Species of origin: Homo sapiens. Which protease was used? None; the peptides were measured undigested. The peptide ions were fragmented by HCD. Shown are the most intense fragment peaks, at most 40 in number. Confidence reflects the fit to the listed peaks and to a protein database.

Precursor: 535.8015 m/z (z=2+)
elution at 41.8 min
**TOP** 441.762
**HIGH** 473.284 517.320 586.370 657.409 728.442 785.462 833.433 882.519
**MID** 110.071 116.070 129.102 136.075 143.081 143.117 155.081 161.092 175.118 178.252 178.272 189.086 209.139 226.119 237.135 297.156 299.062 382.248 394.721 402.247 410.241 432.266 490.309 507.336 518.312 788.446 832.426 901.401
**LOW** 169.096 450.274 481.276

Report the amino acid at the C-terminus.
That is arginine (R).

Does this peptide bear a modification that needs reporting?
No, none.

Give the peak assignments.
175.118 → y1
402.247 → y3
473.284 → y4
586.370 → y5
657.409 → y6
728.442 → y7
785.462 → y8
882.519 → y9
441.762 → y9++
189.086 → b2
161.092 → a2
143.081 → internal AA
155.081 → internal PG
226.119 → internal PGA
297.156 → internal PGAA
410.241 → internal PGAAL
481.276 → internal PGAALA

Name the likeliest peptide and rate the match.
STPGAALAVQR
Probability: 99%

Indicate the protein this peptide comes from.
Leucine-rich repeat-containing protein 34 (LRRC34, Q8IZ02), residues 36 to 46.